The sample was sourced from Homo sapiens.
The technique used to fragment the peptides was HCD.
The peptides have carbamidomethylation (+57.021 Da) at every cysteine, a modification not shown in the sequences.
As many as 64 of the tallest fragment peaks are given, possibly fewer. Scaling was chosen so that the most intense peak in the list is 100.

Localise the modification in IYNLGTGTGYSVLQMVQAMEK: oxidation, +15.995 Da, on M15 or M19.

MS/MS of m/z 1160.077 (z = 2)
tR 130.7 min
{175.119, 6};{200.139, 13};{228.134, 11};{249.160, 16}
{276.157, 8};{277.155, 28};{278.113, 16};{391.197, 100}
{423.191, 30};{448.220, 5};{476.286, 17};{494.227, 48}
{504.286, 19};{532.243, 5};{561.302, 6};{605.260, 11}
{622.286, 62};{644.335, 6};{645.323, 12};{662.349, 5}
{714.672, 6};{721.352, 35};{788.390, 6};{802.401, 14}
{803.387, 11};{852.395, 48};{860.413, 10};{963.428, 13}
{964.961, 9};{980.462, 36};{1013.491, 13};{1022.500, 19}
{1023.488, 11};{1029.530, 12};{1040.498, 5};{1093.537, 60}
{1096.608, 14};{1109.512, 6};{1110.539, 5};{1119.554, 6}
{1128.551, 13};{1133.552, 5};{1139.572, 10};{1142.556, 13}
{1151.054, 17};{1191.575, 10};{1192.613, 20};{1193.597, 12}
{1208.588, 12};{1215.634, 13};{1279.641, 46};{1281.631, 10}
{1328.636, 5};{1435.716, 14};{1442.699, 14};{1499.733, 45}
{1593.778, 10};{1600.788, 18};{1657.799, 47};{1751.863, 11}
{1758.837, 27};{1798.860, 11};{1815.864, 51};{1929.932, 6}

Supporting ion data: y4 at 494.227, y5 at 622.286 and y6 at 721.352. Fit: M19, not M15. Result: site M19, IYNLGTGTGYSVLQMVQAM(ox)EK.

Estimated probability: 99%
Matched peaks:
391.197 → b3
622.286 → y5
1093.537 → y9
1815.864 → y17
852.395 → y7
494.227 → y4
1657.799 → y15
1279.641 → y11
1499.733 → y13
980.462 → y8
721.352 → y6
423.191 → y3
277.155 → b2
1758.837 → y16
1192.613 → y10
1022.500 → b10-H2O
504.286 → b4
1600.788 → y14
476.286 → a4
1151.054 → precursor-H2O^2+
249.160 → a2
278.113 → int(YN)
1442.699 → y12
802.401 → b8-H2O
1435.716 → y13-CH4SO
1013.491 → y19-NH3^2+
200.139 → int(NL-CO)
963.428 → y8-NH3
1215.634 → y11-CH4SO
645.323 → b6-NH3
1208.588 → b12-H2O
605.260 → y5-NH3
1751.863 → y17-CH4SO
228.134 → int(NL)
1023.488 → b10-NH3
803.387 → b8-NH3
860.413 → b9-NH3
276.157 → y2
561.302 → b5
1109.512 → b11-H2O
644.335 → b6-H2O
662.349 → b6
448.220 → int(YNLG)
1040.498 → b10